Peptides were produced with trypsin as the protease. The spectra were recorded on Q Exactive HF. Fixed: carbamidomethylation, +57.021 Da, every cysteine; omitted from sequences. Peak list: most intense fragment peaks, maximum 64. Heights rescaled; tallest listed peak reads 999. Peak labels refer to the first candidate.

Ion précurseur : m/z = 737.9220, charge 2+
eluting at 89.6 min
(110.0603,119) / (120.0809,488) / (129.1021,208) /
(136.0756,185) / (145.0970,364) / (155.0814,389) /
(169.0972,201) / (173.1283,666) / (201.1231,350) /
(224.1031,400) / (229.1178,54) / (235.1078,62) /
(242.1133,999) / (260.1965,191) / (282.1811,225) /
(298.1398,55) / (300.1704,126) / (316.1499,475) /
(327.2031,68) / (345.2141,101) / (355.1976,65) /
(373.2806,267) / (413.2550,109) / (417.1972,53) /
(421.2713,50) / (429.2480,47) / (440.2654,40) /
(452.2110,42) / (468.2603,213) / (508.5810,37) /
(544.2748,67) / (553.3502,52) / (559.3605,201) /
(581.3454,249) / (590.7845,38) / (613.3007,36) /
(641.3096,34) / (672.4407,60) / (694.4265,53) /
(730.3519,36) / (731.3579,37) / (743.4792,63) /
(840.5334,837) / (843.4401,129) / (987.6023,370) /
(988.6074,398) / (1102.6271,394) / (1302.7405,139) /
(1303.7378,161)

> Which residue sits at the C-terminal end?
Lysine, K.

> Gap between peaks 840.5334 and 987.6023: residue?
The gap amounts to 147.0689; the matching residue is phenylalanine (F) at residue mass 147.0684.

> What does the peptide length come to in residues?
13 residues.

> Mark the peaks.
120.0809 (immonium F) | 129.1021 (y1-H2O) | 145.0970 (a2) | 155.0814 (b2-H2O) | 169.0972 (int PA) | 173.1283 (int SL-CO) | 201.1231 (int SL) | 229.1178 (int LD) | 242.1133 (b3-H2O) | 260.1965 (y2) | 282.1811 (int PAL) | 298.1398 (int SLD-H2O) | 300.1704 (int LW) | 316.1499 (int SLD) | 355.1976 (b4-H2O) | 373.2806 (y3) | 413.2550 (int LWL) | 417.1972 (int TSLD) | 429.2480 (int FPAL) | 468.2603 (int PALW) | 559.3605 (y4) | 581.3454 (int PALWL) | 672.4407 (y5) | 694.4265 (int PALWLL) | 743.4792 (y6) | 840.5334 (y7) | 987.6023 (y8) | 988.6074 (y8 isotope) | 1102.6271 (y9) | 1302.7405 (y11) | 1303.7378 (y11 isotope)

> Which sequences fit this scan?
ATSLDFPALWLLK [99%]